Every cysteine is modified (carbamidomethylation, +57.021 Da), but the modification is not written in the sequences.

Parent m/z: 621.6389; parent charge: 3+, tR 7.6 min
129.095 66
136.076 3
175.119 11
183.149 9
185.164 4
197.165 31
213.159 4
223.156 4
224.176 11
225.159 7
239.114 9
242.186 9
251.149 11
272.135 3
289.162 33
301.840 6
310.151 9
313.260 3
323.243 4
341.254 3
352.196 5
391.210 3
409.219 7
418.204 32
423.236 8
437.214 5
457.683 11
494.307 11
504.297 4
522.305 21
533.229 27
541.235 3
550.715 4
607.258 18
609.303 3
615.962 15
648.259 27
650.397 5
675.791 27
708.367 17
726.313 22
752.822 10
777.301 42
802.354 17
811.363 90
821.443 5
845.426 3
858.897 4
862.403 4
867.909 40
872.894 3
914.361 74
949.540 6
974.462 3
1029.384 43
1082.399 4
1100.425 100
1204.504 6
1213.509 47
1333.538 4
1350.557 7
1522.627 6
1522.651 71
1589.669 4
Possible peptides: {"KIVATHLADHEDDENR": "high"}
Modifications: none | Molecular formula: C77H123N25O29 | Theoretical neutral mass: 1861.8919 Da | Error: +1.6 ppm | Matched intensity: 80% | Bonds covered: 15 of 15 | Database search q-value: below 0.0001 | From protein: Uncharacterized protein (SMACR_00751, A0A8S8ZXP0) | Residues: 7-22 | Species: Sordaria macrospora | Precursor neutral mass: 1861.895 Da | Residues the ladder does not order: none
Fragment matches:
175.119 → y1
289.162 → y2
418.204 → y3
533.229 → y4
648.259 → y5
777.301 → y6
914.361 → y7
457.683 → y7++
1029.384 → y8
1100.425 → y9
550.715 → y9++
1213.509 → y10
607.258 → y10++
1350.557 → y11
675.791 → y11++
726.313 → y12++
1522.651 → y13
811.363 → y14++
867.909 → y15++
242.186 → b2
341.254 → b3
650.397 → b6
949.540 → b9
272.135 → y2-NH3
1333.538 → y11-NH3
752.822 → y13-H2O++
802.354 → y14-H2O++
858.897 → y15-H2O++
224.176 → b2-H2O
225.159 → b2-NH3
323.243 → b3-H2O
313.260 → a3
615.962 → parent-NH3+++
185.164 → internal IV-CO
213.159 → internal IV
223.156 → internal HL-CO
239.114 → internal TH
251.149 → internal HL
310.151 → internal ATH
352.196 → internal THL
409.219 → internal VATH
423.236 → internal ATHL
437.214 → internal HLAD

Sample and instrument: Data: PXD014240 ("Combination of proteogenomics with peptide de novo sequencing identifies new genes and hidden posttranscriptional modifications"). Organism of origin: Sordaria macrospora. Experimental condition: strain: R19027 (wild type); genotype: wild type; genome: PRJNA391581; material: mycelium; time: 7 days; medium: BMM liquid medium; method: trypsin digestion, pH 8. Proteolytic enzyme: trypsin.